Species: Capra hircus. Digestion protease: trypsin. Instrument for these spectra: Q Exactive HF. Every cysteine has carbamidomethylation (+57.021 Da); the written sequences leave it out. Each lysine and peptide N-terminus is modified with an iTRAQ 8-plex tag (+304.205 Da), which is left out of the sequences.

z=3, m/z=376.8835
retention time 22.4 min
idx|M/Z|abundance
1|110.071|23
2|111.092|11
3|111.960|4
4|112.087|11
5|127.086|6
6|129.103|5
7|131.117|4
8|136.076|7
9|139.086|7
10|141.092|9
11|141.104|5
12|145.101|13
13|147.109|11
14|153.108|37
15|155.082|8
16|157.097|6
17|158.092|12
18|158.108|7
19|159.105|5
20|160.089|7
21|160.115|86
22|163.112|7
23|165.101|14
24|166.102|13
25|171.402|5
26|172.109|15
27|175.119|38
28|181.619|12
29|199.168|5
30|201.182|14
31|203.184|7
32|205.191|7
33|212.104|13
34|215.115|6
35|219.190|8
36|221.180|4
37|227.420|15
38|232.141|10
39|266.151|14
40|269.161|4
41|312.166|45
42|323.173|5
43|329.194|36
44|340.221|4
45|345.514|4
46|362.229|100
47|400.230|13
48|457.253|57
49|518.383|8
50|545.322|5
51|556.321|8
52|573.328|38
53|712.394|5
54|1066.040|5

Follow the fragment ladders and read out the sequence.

Given a precursor m/z of 376.8835 and a charge of 3+, the neutral mass equals 1127.629 Da.

Stepping through the y ions from the C-terminus, beginning from water plus a proton (19.018):
y1 175.119: +156.101 = R
y2 232.141: +57.022 = G
y3 329.194: +97.053 = P
y4 400.230: +71.036 = A
y5 457.253: +57.023 = G
y6 556.321: +99.068 = V
Remaining mass between the last y ion and MH+: 572.31 = a mass that would fit H + M, after taking off the terminal +304.21

Sequence with mass gaps: [572.31]VGAPGR.

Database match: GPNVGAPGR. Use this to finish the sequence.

[iTRAQ8plex]-GPN accounts for the 572.31 gap (calc. 572.323).
Calculated mass 1127.635 Da; observed 1127.629 Da.

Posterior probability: 0.99
Explained peaks:
- immonium R-NH3, 112.087
- internal PG-CO, 127.086
- internal VG-CO, 129.103
- internal PG, 155.082
- internal VG, 157.097
- y1-NH3, 158.092
- y3²⁺, 165.101
- y1, 175.119
- internal PN, 212.104
- y2-NH3, 215.115
- y2, 232.141
- y3-NH3, 312.166
- y3, 329.194
- y4, 400.230
- y5, 457.253
- y6, 556.321
- b3, 573.328
- b5-NH3, 712.394